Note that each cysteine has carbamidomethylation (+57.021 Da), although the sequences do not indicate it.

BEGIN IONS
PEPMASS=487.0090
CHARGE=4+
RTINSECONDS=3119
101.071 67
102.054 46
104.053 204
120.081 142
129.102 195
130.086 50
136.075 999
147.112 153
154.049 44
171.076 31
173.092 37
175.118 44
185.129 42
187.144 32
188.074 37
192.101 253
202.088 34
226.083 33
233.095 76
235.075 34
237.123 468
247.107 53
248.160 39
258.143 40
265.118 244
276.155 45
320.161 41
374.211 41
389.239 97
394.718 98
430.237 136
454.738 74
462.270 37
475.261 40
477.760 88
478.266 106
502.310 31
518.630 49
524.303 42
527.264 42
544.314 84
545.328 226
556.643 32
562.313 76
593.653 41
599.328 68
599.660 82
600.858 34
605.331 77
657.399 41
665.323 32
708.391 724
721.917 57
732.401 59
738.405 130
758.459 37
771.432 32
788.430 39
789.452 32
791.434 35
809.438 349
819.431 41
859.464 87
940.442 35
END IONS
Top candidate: MENQELIKQVTEKAQR
Reliability: 0.90
PTMs: none
Formula: C81H141N25O28S
Calculated mass: 1944.0099 Da
Mass error: -1.5 ppm
Matched intensity: 14%
Backbone bonds with an ion: 11 of 15
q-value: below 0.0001
Peaks accounted for: 175.118: y1, 374.211: y3, 502.310: y4, 732.401: y6, 544.314: y9^2, 600.858: y10^2, 657.399: y11^2, 721.917: y12^2, 524.303: y13^3, 562.313: y14^3, 605.331: y15^3, 233.095: a2, 101.071: Q immonium, 102.054: E immonium, 104.053: M immonium

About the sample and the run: The digestion used trypsin. For these measurements the instrument was Orbitrap Exploris 480 and fragmentation was done by HCD.